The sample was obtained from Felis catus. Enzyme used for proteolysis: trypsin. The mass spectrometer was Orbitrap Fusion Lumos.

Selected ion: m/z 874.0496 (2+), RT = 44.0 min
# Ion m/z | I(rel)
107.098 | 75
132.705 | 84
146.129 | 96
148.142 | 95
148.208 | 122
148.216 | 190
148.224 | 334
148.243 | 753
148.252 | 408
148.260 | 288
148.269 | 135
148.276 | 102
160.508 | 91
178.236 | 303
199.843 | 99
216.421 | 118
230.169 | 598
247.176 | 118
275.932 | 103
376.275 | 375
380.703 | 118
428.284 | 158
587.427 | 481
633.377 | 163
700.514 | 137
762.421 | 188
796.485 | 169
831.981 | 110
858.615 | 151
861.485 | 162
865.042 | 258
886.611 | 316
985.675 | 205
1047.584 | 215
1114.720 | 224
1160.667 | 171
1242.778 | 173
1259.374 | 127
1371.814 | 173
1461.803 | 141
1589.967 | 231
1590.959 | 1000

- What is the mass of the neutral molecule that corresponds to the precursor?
  Applying (m/z − 1.00728) × 2 yields 1746.085 Da.

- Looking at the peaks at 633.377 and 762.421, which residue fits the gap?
  Delta = 129.044; match: glutamate (E) (residue mass 129.043).

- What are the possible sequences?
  {"[TMT6plex]-K[TMT6plex]LSVVEQEK[TMT6plex]": 0.99}

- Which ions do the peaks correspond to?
  y1 (376.275), y3 (633.377), y4 (762.421), y5 (861.485), y7 (1047.584), y8 (1160.667), b1 (587.427), b2 (700.514), b4 (886.611), b5 (985.675), b6 (1114.720), b7 (1242.778), b8 (1371.814), a4 (858.615), p-H2O²⁺ (865.042), tag ion (230.169)

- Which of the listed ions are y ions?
  y1, y3, y4, y5, y7 and y8.